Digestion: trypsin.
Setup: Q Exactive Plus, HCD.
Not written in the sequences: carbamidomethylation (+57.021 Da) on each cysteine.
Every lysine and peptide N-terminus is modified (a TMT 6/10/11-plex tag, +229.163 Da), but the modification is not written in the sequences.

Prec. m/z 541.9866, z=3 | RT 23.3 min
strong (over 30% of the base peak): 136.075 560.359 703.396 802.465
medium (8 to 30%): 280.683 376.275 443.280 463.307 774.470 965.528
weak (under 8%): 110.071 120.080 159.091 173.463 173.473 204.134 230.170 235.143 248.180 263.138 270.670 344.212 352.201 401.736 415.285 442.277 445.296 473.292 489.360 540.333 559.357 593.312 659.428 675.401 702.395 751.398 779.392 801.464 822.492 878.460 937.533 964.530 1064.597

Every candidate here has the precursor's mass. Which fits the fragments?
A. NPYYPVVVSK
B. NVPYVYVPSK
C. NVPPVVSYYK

B
In terms of matched b and y ions, the counts are 3 for A, 13 for B and 5 for C.

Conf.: near certain, 99%
Identified fragments: 136.08 -> immonium Y, 230.17 -> whole tag, 235.14 -> int. YV-CO, 263.14 -> int. YV, 280.68 -> y3^2, 344.21 -> b1, 376.28 -> y1, 415.29 -> a2, 443.28 -> b2, 445.30 -> y2-H2O, 463.31 -> y2, 540.33 -> b3, 560.36 -> y3, 659.43 -> y4, 675.40 -> a4, 703.40 -> b4, 774.47 -> a5, 802.47 -> b5, 822.49 -> y5, 937.53 -> a6, 965.53 -> b6, 1064.60 -> b7